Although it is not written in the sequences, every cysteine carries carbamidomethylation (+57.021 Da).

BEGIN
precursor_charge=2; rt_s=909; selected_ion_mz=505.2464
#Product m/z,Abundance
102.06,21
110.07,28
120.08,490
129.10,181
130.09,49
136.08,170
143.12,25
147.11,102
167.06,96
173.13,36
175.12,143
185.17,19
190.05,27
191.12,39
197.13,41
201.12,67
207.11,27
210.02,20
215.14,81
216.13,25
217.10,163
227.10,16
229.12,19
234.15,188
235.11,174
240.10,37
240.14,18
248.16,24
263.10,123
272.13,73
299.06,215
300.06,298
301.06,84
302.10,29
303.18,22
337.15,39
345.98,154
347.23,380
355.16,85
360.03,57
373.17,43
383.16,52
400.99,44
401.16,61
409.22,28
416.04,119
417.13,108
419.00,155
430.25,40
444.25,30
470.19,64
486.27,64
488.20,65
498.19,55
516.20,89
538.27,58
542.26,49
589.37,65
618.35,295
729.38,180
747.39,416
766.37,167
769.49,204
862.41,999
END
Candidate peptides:
1. FDEDGVLSK	confident
Mods: none
Formula: C44H68N10O17
Theoretical neutral mass: 1008.4764 Da
Mass error: +1.8 ppm
Bond coverage: 6 of 8
Source protein: Transmembrane protein (BN1205_083240, B9QE07)
Organism: Toxoplasma gondii
Observed mass: 1008.478 Da
Labelled peaks: 102.06 (E immonium), 120.08 (F immonium), 129.10 (y1-18), 130.09 (y1-17), 147.11 (y1), 173.13 (int. LS-28), 201.12 (int. LS), 215.14 (y4-17^2+), 216.13 (y2-18), 234.15 (y2), 235.11 (a2), 263.10 (b2), 272.13 (int. DGV), 302.10 (int. EDG), 347.23 (y3), 417.13 (int. DEDG), 618.35 (y6), 729.38 (y7-18), 747.39 (y7), 862.41 (y8)

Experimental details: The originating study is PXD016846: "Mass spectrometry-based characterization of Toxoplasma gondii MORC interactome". Species in the dataset: Toxoplasma gondii RH and Toxoplasma gondii PRU. Sample details: genotype: HA-Flag-tagged MORC, ku80 knockout; material: parasite cell extract, affinity purified eluate gel band; treatment: anti-FLAG pull-down of MORC. Digestion: trypsin.